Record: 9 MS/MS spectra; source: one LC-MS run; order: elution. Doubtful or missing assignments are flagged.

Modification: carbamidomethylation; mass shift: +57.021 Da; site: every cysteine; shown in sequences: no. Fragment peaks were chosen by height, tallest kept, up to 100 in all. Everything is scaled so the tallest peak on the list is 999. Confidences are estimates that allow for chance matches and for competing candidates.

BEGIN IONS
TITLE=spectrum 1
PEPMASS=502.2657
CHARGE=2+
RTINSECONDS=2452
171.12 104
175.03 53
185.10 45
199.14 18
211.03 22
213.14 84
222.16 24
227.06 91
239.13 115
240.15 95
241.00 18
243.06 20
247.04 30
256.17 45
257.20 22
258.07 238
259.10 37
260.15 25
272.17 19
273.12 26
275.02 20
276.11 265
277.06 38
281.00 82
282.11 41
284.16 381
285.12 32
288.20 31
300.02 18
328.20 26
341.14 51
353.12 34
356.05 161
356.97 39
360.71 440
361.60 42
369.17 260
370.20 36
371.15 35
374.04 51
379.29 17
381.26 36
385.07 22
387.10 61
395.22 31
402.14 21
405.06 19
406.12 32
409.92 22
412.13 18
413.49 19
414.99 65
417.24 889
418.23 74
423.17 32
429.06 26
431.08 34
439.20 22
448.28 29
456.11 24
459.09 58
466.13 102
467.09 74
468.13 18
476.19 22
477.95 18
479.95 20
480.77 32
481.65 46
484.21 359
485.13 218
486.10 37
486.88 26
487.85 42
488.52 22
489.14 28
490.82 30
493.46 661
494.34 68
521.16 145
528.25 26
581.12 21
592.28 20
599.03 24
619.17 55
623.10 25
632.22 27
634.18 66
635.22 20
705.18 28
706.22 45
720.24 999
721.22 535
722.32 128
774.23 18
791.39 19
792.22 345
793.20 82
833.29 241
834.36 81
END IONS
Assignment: AVLPGM[Dioxidation]VER
Confidence: 85%
Identified fragments:
mz,ion
171.12,b2
175.03,y1
256.17,a3
284.16,b3
360.71,y6^2
381.26,b4
417.24,y7^2
493.46,prec-H2O^2
720.24,y6
721.22,y6 isotope
833.29,y7
834.36,y7 isotope

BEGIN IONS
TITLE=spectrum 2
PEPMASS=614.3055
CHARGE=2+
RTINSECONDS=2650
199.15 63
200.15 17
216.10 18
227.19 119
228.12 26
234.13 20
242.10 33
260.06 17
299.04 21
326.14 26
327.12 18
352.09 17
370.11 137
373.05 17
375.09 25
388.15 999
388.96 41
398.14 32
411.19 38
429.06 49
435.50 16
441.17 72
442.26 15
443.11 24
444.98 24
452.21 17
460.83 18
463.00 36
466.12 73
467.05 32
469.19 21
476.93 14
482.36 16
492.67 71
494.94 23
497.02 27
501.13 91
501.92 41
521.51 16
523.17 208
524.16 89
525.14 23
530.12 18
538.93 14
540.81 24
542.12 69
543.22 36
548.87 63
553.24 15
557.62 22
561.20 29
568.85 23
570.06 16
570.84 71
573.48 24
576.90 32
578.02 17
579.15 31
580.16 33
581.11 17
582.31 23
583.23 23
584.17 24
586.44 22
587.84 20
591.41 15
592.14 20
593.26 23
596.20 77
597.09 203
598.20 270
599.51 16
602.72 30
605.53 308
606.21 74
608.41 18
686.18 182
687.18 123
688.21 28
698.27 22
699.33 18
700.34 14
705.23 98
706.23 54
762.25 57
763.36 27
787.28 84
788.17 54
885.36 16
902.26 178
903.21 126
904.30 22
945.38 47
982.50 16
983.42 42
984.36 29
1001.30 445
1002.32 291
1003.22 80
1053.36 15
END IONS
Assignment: IIVDTYGGM[Dioxidation]AR
Confidence: 90%
Identified fragments:
mz,ion
199.15,a2
227.19,b2
326.14,b3
441.17,b4
442.26,b4 isotope
466.12,y4
501.13,y9^2
523.17,y5
524.16,y5 isotope
557.62,y10^2
605.53,prec-H2O^2
686.18,y6
705.23,b6
706.23,b6 isotope
762.25,b7
763.36,b7 isotope
787.28,y7
788.17,y7 isotope
902.26,y8
903.21,y8 isotope
983.42,y9-H2O
1001.30,y9
1002.32,y9 isotope

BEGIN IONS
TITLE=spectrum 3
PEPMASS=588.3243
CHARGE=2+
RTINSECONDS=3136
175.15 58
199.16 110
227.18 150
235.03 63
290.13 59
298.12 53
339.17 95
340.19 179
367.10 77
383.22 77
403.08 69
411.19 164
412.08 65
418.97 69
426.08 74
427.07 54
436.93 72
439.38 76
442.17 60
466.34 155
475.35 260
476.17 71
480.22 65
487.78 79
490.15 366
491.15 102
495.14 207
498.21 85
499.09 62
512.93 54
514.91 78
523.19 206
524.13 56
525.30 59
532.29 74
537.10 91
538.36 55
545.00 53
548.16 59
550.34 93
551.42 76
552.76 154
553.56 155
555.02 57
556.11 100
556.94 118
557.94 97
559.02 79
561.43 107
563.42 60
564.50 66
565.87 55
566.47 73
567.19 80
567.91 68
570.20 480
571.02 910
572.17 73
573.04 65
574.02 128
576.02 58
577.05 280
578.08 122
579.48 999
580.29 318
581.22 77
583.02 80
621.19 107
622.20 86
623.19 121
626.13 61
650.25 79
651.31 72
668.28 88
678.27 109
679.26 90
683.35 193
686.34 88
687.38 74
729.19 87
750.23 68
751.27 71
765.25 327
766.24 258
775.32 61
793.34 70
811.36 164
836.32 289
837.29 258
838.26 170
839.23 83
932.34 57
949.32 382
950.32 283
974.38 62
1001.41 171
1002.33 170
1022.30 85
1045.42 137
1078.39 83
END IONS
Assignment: LILASTSPW[Dioxidation]R
Confidence: 85%
Identified fragments:
mz,ion
175.15,y1
199.16,a2
227.18,b2
340.19,b3
411.19,b4
475.35,y8^2
480.22,b5-H2O
490.15,y3
491.15,y3 isotope
498.21,b5
577.05,y4
578.08,y4 isotope
579.48,prec-H2O^2
668.28,b7-H2O
678.27,y5
686.34,b7
765.25,y6
836.32,y7
932.34,y8-NH3
949.32,y8
950.32,y8 isotope
1001.41,b9
1045.42,y9-NH3

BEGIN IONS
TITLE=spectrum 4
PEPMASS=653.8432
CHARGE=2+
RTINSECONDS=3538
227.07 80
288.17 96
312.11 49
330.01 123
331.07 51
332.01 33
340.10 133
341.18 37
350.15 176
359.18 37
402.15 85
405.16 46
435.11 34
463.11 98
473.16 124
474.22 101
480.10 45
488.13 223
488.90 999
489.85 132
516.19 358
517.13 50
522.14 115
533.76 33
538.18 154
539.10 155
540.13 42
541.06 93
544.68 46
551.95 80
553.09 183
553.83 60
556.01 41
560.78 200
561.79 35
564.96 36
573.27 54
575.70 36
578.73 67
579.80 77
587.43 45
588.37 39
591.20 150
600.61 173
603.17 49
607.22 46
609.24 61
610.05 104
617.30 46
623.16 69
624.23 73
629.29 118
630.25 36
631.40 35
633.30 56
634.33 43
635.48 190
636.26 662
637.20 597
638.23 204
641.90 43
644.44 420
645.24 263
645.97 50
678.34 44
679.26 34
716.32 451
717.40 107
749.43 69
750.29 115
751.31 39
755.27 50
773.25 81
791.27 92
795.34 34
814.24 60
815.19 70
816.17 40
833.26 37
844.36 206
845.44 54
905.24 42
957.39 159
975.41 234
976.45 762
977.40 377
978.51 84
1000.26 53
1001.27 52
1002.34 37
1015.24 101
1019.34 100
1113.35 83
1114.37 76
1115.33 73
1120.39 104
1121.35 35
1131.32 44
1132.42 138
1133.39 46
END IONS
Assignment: SVM[Dioxidation]LQSLNNIR
Confidence: 90%
Identified fragments:
mz,ion
288.17,y2
350.15,b3
402.15,y3
435.11,a4
463.11,b4
516.19,y4
517.13,y4 isotope
560.78,y9^2
573.27,b5-H2O
591.20,b5
629.29,y5
630.25,y5 isotope
644.44,prec-H2O^2
678.34,b6
716.32,y6
717.40,y6 isotope
773.25,b7-H2O
791.27,b7
844.36,y7
845.44,y7 isotope
957.39,y8
1019.34,b9
1120.39,y9
1121.35,y9 isotope
1132.42,b10
1133.39,b10 isotope

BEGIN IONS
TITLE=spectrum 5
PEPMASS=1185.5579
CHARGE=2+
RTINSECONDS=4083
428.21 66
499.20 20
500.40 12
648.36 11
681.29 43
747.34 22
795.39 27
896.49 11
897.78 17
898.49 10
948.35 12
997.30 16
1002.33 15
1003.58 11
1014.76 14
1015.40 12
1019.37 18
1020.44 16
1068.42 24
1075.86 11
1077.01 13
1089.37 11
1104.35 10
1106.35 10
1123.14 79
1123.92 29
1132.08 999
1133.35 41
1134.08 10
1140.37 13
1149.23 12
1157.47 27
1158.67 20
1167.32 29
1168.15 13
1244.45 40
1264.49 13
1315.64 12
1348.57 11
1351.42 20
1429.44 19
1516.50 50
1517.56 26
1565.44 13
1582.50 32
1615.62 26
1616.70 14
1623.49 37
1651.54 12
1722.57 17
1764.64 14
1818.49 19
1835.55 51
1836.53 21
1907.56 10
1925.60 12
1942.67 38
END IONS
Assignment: none found

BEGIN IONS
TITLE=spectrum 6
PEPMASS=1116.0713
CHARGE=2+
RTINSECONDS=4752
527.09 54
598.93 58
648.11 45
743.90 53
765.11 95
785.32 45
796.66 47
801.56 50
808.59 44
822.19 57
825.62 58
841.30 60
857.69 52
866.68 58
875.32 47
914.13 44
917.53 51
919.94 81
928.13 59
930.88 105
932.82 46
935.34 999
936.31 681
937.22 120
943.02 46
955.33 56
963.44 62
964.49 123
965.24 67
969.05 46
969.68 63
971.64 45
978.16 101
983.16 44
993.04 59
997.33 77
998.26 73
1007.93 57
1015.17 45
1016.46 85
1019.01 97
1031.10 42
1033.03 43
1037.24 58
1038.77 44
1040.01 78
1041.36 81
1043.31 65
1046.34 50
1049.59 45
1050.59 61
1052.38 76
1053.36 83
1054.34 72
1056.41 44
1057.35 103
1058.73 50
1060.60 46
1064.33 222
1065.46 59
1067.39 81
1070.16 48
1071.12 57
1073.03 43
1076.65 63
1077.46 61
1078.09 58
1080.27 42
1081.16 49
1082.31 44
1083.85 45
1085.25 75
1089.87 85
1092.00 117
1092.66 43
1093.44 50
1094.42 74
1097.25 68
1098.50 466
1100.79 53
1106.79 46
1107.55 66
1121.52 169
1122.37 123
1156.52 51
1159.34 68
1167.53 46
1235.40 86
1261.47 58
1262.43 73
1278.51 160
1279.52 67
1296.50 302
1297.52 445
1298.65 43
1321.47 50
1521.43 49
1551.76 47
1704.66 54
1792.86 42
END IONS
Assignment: GEAIGVIAAQSIGEPGTQLTM[Dioxidation]R
Confidence: 35%
Identified fragments:
mz,ion
527.09,b6
930.88,y18^2
935.34,y8
936.31,y8 isotope
997.33,b11
1046.34,y9-H2O
1064.33,y9
1065.46,y9 isotope
1093.44,b12-NH3
1121.52,y10
1122.37,y10 isotope
1167.53,b13
1278.51,b14-H2O
1296.50,b14
1321.47,y12
1551.76,b17
1704.66,y16
1792.86,b19

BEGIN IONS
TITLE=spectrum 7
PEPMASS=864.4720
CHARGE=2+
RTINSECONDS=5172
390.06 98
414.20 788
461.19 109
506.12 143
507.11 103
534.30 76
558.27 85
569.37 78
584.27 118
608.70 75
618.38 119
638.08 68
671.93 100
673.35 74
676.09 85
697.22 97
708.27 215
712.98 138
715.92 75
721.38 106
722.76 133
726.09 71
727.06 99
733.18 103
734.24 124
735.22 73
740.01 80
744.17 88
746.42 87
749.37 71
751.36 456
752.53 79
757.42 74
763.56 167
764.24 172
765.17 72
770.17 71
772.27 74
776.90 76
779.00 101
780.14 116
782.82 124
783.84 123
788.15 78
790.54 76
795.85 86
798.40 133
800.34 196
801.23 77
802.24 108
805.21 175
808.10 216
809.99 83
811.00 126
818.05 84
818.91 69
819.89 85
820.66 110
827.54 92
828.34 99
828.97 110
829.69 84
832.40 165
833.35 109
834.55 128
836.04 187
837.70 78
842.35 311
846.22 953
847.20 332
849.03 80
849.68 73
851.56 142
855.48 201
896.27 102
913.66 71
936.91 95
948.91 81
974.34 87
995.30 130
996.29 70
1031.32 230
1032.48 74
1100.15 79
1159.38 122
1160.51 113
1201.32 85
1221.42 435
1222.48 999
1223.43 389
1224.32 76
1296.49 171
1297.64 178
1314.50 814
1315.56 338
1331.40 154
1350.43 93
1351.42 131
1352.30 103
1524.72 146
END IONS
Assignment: none found

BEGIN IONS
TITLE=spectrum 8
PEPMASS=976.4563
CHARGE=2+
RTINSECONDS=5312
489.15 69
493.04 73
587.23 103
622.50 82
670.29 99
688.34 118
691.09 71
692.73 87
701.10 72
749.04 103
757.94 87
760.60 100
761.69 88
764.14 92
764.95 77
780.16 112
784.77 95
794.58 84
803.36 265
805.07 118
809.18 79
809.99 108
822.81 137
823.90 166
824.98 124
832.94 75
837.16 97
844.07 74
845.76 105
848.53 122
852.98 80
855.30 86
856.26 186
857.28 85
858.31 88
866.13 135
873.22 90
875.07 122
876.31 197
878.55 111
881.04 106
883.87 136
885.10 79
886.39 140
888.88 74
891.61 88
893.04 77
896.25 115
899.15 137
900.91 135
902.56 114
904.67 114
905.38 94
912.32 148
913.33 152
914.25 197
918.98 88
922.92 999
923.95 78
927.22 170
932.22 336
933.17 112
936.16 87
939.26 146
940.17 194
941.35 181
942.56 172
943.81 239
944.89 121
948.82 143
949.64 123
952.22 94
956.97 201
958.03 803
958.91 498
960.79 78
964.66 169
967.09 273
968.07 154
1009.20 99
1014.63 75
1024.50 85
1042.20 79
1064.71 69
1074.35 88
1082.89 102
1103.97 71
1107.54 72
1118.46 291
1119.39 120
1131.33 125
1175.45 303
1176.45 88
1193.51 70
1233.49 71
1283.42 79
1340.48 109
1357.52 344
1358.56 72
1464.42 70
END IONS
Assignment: unidentified

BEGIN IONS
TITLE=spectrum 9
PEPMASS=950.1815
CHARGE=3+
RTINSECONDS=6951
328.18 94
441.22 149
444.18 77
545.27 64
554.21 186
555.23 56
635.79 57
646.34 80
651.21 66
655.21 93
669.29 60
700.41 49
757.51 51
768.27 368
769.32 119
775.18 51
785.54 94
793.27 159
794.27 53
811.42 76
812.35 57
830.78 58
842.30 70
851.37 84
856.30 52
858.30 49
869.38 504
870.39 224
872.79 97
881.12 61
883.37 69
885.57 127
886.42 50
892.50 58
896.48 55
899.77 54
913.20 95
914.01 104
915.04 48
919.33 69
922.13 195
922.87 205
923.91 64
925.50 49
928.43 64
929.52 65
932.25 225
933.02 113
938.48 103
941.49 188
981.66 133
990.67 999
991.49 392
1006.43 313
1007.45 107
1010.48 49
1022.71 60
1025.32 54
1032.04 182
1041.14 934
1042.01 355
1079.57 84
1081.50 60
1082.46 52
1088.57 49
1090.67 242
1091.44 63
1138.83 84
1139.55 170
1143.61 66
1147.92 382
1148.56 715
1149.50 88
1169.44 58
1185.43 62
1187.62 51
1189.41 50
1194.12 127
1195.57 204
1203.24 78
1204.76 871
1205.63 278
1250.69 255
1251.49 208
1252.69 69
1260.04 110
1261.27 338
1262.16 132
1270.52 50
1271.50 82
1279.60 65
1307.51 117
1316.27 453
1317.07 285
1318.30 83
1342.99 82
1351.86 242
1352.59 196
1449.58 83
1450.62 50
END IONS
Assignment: DVLLLDVTPLSLGIETM[Dioxidation]GGVM[Oxidation]TTLIAK
Confidence: 90%
Identified fragments:
mz,ion
328.18,b3
441.22,b4
444.18,y4
545.27,y5
554.21,b5
555.23,b5 isotope
635.79,y12^2
646.34,y6
651.21,b6-H2O
669.29,b6
700.41,y13^2
768.27,b7
769.32,b7 isotope
785.54,y15^2
793.27,y7
794.27,y7 isotope
851.37,b8-H2O
869.38,b8
870.39,b8 isotope
885.57,y17^2
892.50,y8
922.13,b17^2
938.48,a9
981.66,y19-H2O^2
990.67,y19^2
1006.43,y10
1007.45,y10 isotope
1032.04,y20-H2O^2
1041.14,y20^2
1079.57,b10
1090.67,y21^2
1147.92,y22^2
1169.44,y11
1194.12,b23-H2O^2
1195.57,y23-H2O^2
1203.24,b23^2
1204.76,y23^2
1250.69,b24-H2O^2
1260.04,b24^2
1261.27,y24^2
1270.52,y12
1279.60,b12
1316.27,b25^2
1351.86,b26^2
1449.58,b14
1450.62,b14 isotope

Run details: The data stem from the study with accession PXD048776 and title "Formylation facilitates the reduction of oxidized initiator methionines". Sample source (organism): Escherichia coli. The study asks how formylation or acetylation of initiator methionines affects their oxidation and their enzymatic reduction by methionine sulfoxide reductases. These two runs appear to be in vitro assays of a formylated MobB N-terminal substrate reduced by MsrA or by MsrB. Recorded for this sample: method: C18 nanoLC, Orbitrap Fusion Lumos, positive mode, DDA CID. Enzyme: trypsin. Fragmentation was done with CID. Fragment tolerance: 0.5 m/z.